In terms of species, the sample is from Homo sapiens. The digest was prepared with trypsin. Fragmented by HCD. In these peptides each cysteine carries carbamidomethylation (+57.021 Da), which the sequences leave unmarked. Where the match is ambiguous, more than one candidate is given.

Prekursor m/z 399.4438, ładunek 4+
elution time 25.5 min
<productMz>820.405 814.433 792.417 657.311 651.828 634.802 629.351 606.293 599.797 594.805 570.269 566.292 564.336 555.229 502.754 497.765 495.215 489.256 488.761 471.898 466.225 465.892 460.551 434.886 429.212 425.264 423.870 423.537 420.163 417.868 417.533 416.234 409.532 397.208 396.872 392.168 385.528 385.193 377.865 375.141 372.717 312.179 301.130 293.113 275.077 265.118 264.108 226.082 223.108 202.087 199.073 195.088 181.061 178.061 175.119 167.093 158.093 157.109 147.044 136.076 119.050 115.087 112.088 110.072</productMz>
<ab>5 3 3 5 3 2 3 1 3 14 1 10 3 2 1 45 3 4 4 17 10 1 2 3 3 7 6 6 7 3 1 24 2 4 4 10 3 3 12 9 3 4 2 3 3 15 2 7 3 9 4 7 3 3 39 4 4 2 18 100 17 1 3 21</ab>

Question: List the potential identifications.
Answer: YENGHYSYRIHR - 0.99

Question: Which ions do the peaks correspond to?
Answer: Imm-H at 110.072, Imm-R-NH3 at 112.088, Imm-Y at 136.076, y1-H2O at 157.109, y1-NH3 at 158.093, internal-GH-CO at 167.093, y1 at 175.119, internal-GH at 195.088, a2 at 265.118, b2 at 293.113, internal-HY at 301.130, y2 at 312.179, y5++ at 372.717, y8+++ at 377.865, y9+++ at 396.872, y9+++ 13C at 397.208, y6++ at 416.234, y3 at 425.264, y10+++ at 434.886, y7-H2O++ at 488.761, y7-NH3++ at 489.256, y7++ at 497.765, y4-NH3 at 564.336, y8++ at 566.292, internal-YSYR at 570.269, y9++ at 594.805, y10++ at 651.828, y6-NH3 at 814.433

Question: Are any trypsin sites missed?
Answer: 1, located after R9.

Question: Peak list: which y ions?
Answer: y1, y2, y3, y5, y6, y7, y8, y9 and y10.

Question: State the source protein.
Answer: Transcriptional enhancer factor TEF-3 (TEAD4, Q15561), residues 352 to 363.

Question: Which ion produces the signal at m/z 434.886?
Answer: It is y10+++ at m/z 434.886: the last 10 residues (NGHYSYRIHR), charge 3+.